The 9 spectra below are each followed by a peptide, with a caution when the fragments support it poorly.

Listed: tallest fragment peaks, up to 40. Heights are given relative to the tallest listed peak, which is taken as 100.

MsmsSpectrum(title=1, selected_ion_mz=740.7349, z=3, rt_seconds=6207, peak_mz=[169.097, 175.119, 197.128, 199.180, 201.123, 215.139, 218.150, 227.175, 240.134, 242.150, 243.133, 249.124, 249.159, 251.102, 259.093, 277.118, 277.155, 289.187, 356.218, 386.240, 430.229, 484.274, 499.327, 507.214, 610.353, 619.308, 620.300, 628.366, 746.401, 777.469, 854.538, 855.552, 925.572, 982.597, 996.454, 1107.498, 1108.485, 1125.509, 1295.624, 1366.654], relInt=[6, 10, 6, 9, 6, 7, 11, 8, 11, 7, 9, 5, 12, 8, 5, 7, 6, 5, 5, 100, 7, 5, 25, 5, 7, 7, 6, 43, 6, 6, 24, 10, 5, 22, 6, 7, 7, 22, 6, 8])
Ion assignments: y2 (218.150), y3 (289.187), y4 (386.240), y5 (499.327), y6 (628.366), y8 (854.538), y9 (925.572), y10 (982.597), b2 (277.155), b5 (619.308), b9 (1125.509), b11 (1295.624), b12 (1366.654), y2-NH3 (201.123), y6-H2O (610.353), b9-H2O (1107.498), b9-NH3 (1108.485), a2 (249.159), PA internal (169.097), IT-H2O internal (197.128), LL-CO internal (199.180), IT internal (215.139), LL internal (227.175), PAA internal (240.134), LGA internal (242.150), EL internal (243.133), TF internal (249.124), EE internal (259.093), FE internal (277.118), LLE internal (356.218)
Peptide candidates:
  LYN(+0.98)NITFEELGALLEIPAAK [low, 50%]
  LYNN(+0.98)ITFEELGALLEIPAAK [low, 45%]
Protein's organism: Homo sapiens
Observed mass: 2219.183 Da

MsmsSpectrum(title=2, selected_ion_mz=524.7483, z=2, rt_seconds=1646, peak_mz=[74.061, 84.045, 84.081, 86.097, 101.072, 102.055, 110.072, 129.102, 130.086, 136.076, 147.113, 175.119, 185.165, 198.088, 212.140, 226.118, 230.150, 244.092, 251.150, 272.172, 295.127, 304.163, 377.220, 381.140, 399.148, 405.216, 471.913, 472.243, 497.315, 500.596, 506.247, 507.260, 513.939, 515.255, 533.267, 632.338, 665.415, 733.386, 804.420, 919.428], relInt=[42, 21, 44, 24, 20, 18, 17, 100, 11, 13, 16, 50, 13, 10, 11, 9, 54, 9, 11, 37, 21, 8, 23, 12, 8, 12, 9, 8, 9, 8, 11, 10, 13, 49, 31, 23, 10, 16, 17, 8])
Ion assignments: y1 (175.119), y2 (304.163), y4 (533.267), y5 (632.338), y6 (733.386), y7 (804.420), y4-H2O (515.255), b4-H2O (399.148), a1 (102.055), imm. T (74.061), imm. E-H2O (84.045), imm. Q (101.072)
Peptide candidates:
  Q(+0.98)DATVQTER [moderate, 80%]
  QDATVQTER picked at isotope +1 [very low, 15%]
Protein's organism: Homo sapiens
Observed mass: 1047.482 Da

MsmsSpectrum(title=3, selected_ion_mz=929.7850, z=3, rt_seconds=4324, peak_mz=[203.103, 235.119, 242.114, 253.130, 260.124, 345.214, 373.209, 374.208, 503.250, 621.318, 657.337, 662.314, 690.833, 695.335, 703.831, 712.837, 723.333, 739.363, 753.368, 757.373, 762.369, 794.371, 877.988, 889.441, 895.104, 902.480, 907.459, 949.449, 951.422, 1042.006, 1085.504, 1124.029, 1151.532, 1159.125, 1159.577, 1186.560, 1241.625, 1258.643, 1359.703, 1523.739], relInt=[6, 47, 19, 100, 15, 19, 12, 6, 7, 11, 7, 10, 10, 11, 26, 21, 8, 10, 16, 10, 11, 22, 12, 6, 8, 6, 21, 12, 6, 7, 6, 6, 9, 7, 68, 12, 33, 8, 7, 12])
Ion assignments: y16^2 (889.441), y22^2 (1186.560), b13^2 (703.831), b14^2 (753.368), b19^2 (1042.006), y13-NH3^2 (739.363), b13-NH3^2 (695.335)
Peptide candidates:
  QLC(+71.04)AEHGISPEGIVEEFATEGTDRK [very low, 35%]
Observed mass: 2786.333 Da

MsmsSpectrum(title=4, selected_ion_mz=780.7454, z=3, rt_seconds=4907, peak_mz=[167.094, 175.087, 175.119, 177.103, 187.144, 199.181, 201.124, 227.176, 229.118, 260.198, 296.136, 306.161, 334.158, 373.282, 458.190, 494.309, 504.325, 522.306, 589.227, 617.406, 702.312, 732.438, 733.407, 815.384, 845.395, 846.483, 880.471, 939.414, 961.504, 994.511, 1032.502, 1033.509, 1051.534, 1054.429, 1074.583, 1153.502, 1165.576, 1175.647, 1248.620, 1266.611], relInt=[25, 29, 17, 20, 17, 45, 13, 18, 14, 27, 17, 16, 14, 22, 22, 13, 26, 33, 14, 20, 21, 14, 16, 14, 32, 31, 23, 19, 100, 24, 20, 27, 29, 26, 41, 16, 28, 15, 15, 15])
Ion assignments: y2 (260.198), y3 (373.282), y3^2 (187.144), y4 (504.325), y5 (617.406), y6 (732.438), y7 (846.483), y8 (961.504), y9 (1074.583), y10 (1175.647), b2 (227.176), b4 (522.306), b6 (733.407), b7 (880.471), b8 (994.511), b9 (1051.534), b10 (1165.576), b11 (1266.611), b9-H2O (1033.509), b11-H2O (1248.620), b18-NH3^2 (1032.502), a2 (199.181), a4 (494.309), LD-CO internal (201.124), LD internal (229.118), TH(+57.02) internal (296.136), LDND internal (458.190)
Peptide candidates:
  IITH(+57.02)PNFNGNTLDNDIMLIK [moderate, 65%]
  (+57.02)-IITHPNFNGNTLDNDIMLIK [very low, 5%]
Observed mass: 2339.214 Da

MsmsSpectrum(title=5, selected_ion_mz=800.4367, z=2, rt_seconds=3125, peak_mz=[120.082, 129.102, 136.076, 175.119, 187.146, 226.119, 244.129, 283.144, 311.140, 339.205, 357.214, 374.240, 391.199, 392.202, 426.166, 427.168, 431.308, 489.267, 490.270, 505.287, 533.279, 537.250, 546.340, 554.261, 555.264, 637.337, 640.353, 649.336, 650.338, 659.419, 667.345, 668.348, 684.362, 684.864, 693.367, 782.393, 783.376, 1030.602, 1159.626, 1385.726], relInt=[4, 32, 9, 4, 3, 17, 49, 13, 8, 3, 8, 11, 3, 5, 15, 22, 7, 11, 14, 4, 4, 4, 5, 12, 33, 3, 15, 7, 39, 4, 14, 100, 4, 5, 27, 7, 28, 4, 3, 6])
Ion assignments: y1 (175.119), y3 (431.308), y4 (546.340), y5 (659.419), y9 (1159.626), y11 (1385.726), y11^2 (693.367), b11^2 (649.336), y11-H2O^2 (684.362), a2 (187.146), y11-H2O^2 iso1 (684.864)
Peptide candidates:
  LTPEEEEILN(+0.98)KKR [high, 90%]
Error: +4.6 ppm
Matched intensity: 13%
Backbone bonds with an ion: 7 of 12
Protein's organism: Homo sapiens
Observed mass: 1598.859 Da
Order taken from the database: L1-T2, P3-E4, E5-I8

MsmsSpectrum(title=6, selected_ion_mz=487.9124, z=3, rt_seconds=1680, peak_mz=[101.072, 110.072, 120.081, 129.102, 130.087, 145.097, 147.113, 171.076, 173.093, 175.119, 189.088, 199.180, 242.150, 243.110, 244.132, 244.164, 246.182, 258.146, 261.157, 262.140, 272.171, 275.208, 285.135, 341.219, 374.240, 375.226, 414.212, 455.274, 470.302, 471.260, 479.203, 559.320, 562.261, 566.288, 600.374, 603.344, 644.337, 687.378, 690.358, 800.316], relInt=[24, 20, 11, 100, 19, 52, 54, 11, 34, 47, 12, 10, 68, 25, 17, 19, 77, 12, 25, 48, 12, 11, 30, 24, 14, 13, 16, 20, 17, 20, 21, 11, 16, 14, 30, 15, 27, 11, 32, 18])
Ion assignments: y1 (147.113), y2 (275.208), y5 (600.374), y11^2 (566.288), b2 (173.093), b3 (244.132), y1-H2O (129.102), y1-NH3 (130.087), a2 (145.097), imm. Q (101.072)
Peptide candidates:
  TAASSN(+0.98)GSGQPLDKK [high, 85%]
Error: +3.2 ppm
Matched intensity: 34%
Backbone bonds with an ion: 6 of 14
Protein's organism: Homo sapiens
Observed mass: 1460.715 Da
Order taken from the database: T1-A2, S5-Q10, P11-D13

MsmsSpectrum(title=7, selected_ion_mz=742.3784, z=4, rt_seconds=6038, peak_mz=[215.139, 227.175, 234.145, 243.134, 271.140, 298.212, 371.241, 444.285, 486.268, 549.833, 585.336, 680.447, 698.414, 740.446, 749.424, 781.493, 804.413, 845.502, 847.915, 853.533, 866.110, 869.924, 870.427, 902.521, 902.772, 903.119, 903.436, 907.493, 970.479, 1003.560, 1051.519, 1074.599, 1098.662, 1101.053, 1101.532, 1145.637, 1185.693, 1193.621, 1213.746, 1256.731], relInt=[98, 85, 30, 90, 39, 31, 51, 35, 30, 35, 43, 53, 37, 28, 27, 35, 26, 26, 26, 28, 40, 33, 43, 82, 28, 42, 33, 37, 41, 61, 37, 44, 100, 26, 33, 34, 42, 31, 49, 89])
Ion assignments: y2 (234.145), y4 (444.285), y7 (749.424), y11 (1193.621), y16^2 (869.924), y19^2 (1051.519), y20^2 (1101.053), b2 (243.134), a2 (215.139), y16^2 iso1 (870.427)
Peptide candidates:
  IEEPSPIVYSLPAPELPEAFFGTPISK + a potassium ion in place of a proton (+37.956 Da) (site open) [low, 40%]
Observed mass: 2965.484 Da

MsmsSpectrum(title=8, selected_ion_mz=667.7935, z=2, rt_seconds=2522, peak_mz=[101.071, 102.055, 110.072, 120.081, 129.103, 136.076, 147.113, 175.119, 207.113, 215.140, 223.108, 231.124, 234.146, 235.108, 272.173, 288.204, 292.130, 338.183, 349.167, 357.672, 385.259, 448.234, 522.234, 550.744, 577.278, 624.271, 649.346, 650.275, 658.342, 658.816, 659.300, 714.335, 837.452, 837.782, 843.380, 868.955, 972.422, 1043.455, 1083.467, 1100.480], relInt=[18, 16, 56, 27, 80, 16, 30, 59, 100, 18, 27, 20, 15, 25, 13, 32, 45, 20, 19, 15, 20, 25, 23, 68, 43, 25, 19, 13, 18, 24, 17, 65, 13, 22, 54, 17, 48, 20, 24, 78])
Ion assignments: y1 (175.119), y2 (349.167), y3 (448.234), y4 (577.278), y5 (714.335), y5^2 (357.672), y6 (843.380), y7 (972.422), y8 (1043.455), y8^2 (522.234), y9 (1100.480), y9^2 (550.744), y10^2 (624.271), b2 (235.108), b3 (292.130), a2 (207.113), imm. E (102.055), imm. H (110.072), imm. F (120.081)
Peptide candidates:
  SFGAEEHEVC(+71.04)R [high, 90%]
Error: +0.3 ppm
Matched intensity: 63%
Backbone bonds with an ion: 10 of 10
Protein's organism: Homo sapiens
Observed mass: 1333.572 Da
Order taken from the database: none

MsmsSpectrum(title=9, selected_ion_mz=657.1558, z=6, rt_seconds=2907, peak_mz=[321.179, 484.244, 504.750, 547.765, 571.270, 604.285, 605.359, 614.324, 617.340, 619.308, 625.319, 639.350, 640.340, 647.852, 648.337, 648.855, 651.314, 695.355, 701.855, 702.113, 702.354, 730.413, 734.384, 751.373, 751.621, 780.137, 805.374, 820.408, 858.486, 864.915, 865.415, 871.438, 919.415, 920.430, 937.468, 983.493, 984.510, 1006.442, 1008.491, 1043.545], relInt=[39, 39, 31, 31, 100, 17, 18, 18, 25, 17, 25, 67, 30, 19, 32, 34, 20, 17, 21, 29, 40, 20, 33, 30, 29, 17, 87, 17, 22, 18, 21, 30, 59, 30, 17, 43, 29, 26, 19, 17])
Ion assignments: y3 (321.179), y4 (484.244), y5 (571.270), y7 (805.374), y8 (919.415), y9 (1006.442), b8 (871.438), b9 (1008.491), b9^2 (504.750), b17^2 (937.468), b17^3 (625.319), b15-H2O^2 (820.408)
Peptide candidates:
  SFENKPPAHIAASH(+57.02)LSEPAKPAHSQNQSNFSSYSSK [very low, 20%]
  SFENKPPAHIAASHLSE(+57.02)PAKPAHSQNQSNFSSYSSK [very low, 10%]
Observed mass: 3936.891 Da

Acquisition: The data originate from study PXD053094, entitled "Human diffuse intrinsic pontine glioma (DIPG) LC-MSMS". The sample was sourced from Homo sapiens. The sample: material: anti-Flag immunoprecipitate from whole-cell lysate; extract: Flag affinity pull-down, SDS-PAGE gel bands. The peptides result from digestion with trypsin. Acquisition: HCD on Q Exactive HF.